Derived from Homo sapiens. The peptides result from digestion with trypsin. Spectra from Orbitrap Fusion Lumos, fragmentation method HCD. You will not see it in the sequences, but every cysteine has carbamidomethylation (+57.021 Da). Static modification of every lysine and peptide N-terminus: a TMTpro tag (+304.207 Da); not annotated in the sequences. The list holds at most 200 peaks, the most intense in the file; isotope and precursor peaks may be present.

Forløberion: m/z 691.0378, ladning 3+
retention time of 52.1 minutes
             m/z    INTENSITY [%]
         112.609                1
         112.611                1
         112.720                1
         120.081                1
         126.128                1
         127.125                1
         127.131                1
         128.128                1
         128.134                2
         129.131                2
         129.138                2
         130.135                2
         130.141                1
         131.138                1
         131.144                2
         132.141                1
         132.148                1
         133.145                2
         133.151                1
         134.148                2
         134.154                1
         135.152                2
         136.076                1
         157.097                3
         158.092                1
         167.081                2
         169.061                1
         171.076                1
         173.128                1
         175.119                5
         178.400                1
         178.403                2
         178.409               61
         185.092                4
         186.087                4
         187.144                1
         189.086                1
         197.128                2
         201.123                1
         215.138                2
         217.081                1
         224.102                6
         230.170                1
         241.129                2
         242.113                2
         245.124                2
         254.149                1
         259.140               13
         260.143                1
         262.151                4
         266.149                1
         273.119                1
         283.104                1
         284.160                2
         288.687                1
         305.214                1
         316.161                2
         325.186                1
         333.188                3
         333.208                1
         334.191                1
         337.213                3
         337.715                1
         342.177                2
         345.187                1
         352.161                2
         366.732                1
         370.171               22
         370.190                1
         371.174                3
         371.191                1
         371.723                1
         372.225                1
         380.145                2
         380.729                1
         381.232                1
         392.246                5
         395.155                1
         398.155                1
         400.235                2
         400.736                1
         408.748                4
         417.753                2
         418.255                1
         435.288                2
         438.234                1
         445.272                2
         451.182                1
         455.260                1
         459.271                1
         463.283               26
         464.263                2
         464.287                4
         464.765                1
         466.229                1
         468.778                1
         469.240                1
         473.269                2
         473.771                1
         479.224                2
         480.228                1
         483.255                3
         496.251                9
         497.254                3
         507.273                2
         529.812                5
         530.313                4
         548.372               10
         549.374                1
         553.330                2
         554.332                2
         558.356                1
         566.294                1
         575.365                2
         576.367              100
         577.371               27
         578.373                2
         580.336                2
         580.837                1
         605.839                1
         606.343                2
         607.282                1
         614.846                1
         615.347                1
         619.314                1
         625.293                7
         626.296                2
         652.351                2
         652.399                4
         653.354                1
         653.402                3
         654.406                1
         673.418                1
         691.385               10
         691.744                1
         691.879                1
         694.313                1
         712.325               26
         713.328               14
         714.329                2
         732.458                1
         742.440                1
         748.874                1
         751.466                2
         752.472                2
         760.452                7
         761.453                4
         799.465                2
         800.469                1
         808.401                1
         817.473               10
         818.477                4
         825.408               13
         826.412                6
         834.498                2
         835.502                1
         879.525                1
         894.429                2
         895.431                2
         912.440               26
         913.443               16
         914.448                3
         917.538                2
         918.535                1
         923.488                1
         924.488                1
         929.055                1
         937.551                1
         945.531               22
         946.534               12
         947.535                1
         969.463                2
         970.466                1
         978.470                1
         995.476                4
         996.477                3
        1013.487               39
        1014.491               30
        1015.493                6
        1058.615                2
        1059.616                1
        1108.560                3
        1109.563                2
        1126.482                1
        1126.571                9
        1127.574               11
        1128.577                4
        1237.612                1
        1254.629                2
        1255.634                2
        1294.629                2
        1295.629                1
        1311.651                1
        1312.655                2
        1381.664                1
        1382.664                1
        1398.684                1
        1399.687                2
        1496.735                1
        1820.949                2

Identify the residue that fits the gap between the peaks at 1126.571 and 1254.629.
A difference of 128.058 is observed; it matches glutamine (Q), residue mass 128.059.

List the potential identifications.
SALPSGQLTSLSEYASR (very high)

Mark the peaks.
126.128: reporter ion
127.125: reporter ion
127.131: reporter ion
128.128: reporter ion
128.134: reporter ion
129.131: reporter ion
129.138: reporter ion
130.135: reporter ion
130.141: reporter ion
131.138: reporter ion
131.144: reporter ion
132.141: reporter ion
132.148: reporter ion
133.145: reporter ion
133.151: reporter ion
134.148: reporter ion
134.154: reporter ion
135.152: reporter ion
136.076: immonium Y
157.097: internal PS-CO
158.092: y1-NH3
167.081: internal PS-H2O
171.076: internal TS-H2O
173.128: internal SL-CO
175.119: y1
185.092: internal PS
186.087: internal GQ
187.144: internal LT-CO
189.086: internal TS
197.128: internal LT-H2O
201.123: internal SL
215.138: internal LT
217.081: internal SE
224.102: internal PSG-H2O
242.113: internal PSG
245.124: y2-NH3
262.151: y2
273.119: internal SGQ
305.214: tag ion
316.161: y3-NH3
333.188: y3
334.191: y3 isotope
370.171: internal PSGQ
371.174: internal PSGQ isotope
380.145: internal SEY
392.246: b1
435.288: a2
445.272: b2-H2O
451.182: internal SEYA
463.283: b2
464.287: b2 isotope
479.224: y4-NH3
480.228: y4-NH3 isotope
483.255: internal PSGQL
496.251: y4
497.254: y4 isotope
548.372: a3
549.374: a3 isotope
558.356: b3-H2O
576.367: b3
577.371: b3 isotope
578.373: b3 2nd isotope
607.282: y5-H2O
625.293: y5
626.296: y5 isotope
673.418: b4
694.313: y6-H2O
712.325: y6
713.328: y6 isotope
714.329: y6 2nd isotope
732.458: a5
742.440: b5-H2O
760.452: b5
761.453: b5 isotope
799.465: b6-H2O
800.469: b6-H2O isotope
817.473: b6
818.477: b6 isotope
825.408: y7
826.412: y7 isotope
894.429: y8-H2O
895.431: y8-H2O isotope
912.440: y8
913.443: y8 isotope
914.448: y8 2nd isotope
917.538: a7
918.535: a7 isotope
945.531: b7
946.534: b7 isotope
947.535: b7 2nd isotope
995.476: y9-H2O
996.477: y9-H2O isotope
1013.487: y9
1014.491: y9 isotope
1015.493: y9 2nd isotope
1058.615: b8
1059.616: b8 isotope
1108.560: y10-H2O
1109.563: y10-H2O isotope
1126.571: y10
1127.574: y10 isotope
1128.577: y10 2nd isotope
1237.612: y11-NH3
1254.629: y11
1255.634: y11 isotope
1294.629: y12-NH3
1295.629: y12-NH3 isotope
1311.651: y12
1312.655: y12 isotope
1381.664: y13-NH3
1382.664: y13-NH3 isotope
1398.684: y13

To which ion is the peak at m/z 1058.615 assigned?
Identity of m/z 1058.615: b8 - the first 8 residues (SALPSGQL), charge 1+.

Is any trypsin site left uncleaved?
No missed sites.

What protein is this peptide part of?
Heat shock protein 75 kDa, mitochondrial (TRAP1, Q12931), residues 473 to 489.

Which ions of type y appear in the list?
y1, y2, y3, y4, y5, y6, y7, y8, y9, y10, y11, y12 and y13.